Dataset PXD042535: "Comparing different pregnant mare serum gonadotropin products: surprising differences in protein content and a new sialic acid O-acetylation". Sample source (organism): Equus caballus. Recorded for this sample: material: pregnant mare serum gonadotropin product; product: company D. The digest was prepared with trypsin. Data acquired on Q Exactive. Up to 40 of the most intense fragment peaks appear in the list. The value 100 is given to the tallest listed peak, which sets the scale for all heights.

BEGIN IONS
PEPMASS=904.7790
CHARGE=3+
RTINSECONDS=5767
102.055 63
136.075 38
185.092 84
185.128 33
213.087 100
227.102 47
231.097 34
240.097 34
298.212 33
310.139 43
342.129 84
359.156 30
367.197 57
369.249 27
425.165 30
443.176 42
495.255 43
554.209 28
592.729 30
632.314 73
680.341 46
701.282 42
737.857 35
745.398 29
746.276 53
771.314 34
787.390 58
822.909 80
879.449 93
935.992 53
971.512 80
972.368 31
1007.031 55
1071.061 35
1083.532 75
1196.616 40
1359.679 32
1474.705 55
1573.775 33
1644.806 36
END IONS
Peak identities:
| m/z | ion |
|---|---|
| 367.197 | y3 +GYK |
| 495.255 | y4 +Q |
| 632.314 | y5 +H |
| 745.398 | y6 +I |
| 1083.532 | y9 +NSH |
| 1196.616 | y10 +I |
| 1359.679 | y11 +Y |
| 680.341 | y11++ |
| 1474.705 | y12 +D |
| 737.857 | y12++ |
| 1573.775 | y13 +V |
| 787.390 | y13++ |
| 1644.806 | y14 +A |
| 822.909 | y14++ |
| 879.449 | y15++ +L |
| 935.992 | y16++ +L |
| 971.512 | y17++ +A |
| 1007.031 | y18++ +A |
| 1071.061 | y19++ +Q |
| 213.087 | b2 +DP |
| 342.129 | b3 +E |
| 443.176 | b4 +T |
| 771.314 | b7 +EQA |
| 425.165 | b4-H2O |
| 554.209 | b5-H2O |
| 185.092 | a2 |
| 185.128 | int AL |
| 227.102 | int PE |
| 231.097 | int ET |
| 298.212 | int ALL |
| 359.156 | int TEQ |
| 369.249 | int AALL |
| 102.055 | Imm-E |
| 136.075 | Imm-Y |
Peptide call: DPETEQAALLAVDYINSHIHQGYK, probability 0.99
Mods: none
Formula: C120H182N32O40
Calculated mass: 2711.3191 Da
Precursor mass error: -1.5 ppm
Measured neutral mass: 2711.315 Da
Termini: one end was not made by the enzyme
Residues whose order the peaks leave open: D1-P2, N16-H18, G22-K24